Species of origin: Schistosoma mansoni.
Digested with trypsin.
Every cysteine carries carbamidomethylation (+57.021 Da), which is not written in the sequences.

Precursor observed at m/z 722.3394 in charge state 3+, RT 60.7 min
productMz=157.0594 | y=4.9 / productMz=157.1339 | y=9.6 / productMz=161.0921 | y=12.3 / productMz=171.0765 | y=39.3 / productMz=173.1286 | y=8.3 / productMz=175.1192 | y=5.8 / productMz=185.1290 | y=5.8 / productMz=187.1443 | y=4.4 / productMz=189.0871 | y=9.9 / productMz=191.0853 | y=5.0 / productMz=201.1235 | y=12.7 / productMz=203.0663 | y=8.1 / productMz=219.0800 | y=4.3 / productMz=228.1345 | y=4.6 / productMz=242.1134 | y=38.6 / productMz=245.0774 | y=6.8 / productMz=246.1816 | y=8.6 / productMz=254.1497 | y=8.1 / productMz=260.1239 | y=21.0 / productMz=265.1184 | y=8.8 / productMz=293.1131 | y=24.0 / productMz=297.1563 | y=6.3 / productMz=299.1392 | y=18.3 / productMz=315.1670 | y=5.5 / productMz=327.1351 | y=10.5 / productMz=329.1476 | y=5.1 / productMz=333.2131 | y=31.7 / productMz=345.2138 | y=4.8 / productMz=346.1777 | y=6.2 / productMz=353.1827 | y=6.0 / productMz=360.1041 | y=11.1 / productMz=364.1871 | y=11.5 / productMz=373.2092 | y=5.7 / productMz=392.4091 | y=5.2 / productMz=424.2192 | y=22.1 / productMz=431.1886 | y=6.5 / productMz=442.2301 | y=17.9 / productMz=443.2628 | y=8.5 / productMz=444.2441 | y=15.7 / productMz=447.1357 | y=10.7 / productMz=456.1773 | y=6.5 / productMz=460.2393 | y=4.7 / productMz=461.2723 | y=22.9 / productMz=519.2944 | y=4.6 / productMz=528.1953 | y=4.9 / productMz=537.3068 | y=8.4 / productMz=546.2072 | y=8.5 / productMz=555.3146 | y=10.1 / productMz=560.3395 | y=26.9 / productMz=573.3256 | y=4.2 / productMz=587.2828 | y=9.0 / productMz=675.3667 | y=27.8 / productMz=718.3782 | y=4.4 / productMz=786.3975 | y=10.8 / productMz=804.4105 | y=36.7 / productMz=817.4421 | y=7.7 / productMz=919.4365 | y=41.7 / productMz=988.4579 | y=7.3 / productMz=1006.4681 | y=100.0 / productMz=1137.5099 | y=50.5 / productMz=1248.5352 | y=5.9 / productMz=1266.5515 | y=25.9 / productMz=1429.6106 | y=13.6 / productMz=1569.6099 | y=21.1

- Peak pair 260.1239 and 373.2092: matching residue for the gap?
  They sit 113.0853 apart, and that matches leucine or isoleucine (L/I) (residue mass 113.0841).

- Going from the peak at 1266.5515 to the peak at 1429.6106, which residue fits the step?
  With a residue mass of 163.0633, tyrosine (Y) matches the gap of 163.0591.

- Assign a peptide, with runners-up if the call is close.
  STAISLYYEMSDEDVQSVK, probability 99%

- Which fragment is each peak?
  246.1816 is y2, 333.2131 is y3, 461.2723 is y4, 560.3395 is y5, 675.3667 is y6, 804.4105 is y7, 919.4365 is y8, 1006.4681 is y9, 1137.5099 is y10, 1266.5515 is y11, 1429.6106 is y12, 189.0871 is b2, 260.1239 is b3, 373.2092 is b4, 460.2393 is b5, 573.3256 is b6, 443.2628 is y4-H2O, 444.2441 is y4-NH3, 786.3975 is y7-H2O, 988.4579 is y9-H2O, 1248.5352 is y11-H2O, 171.0765 is b2-H2O, 242.1134 is b3-H2O, 442.2301 is b5-H2O, 555.3146 is b6-H2O, 718.3782 is b7-H2O, 161.0921 is a2, 345.2138 is a4, 157.1339 is int. AI-CO, 173.1286 is int. IS-CO, 185.1290 is int. AI, 191.0853 is int. MS-CO, 201.1235 is int. IS, 203.0663 is int. SD, 219.0800 is int. MS, 228.1345 is int. VQ, 245.0774 is int. DE, 265.1184 is int. YE-CO, 293.1131 is int. YE, 297.1563 is int. VQS-H2O, 299.1392 is int. YY-CO, 315.1670 is int. VQS, 327.1351 is int. YY, 346.1777 is int. SLY-H2O, 360.1041 is int. DED, 364.1871 is int. SLY, 447.1357 is int. SDED, 456.1773 is int. YYE

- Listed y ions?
  y2, y3, y4, y5, y6, y7, y8, y9, y10, y11 and y12.

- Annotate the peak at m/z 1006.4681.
  The ion observed at m/z 1006.4681 is y9. It represents the last 9 residues (SDEDVQSVK), charge 1+.

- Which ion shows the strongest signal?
  m/z 1006.4681 represents y9, namely the last 9 residues (SDEDVQSVK), charge 1+.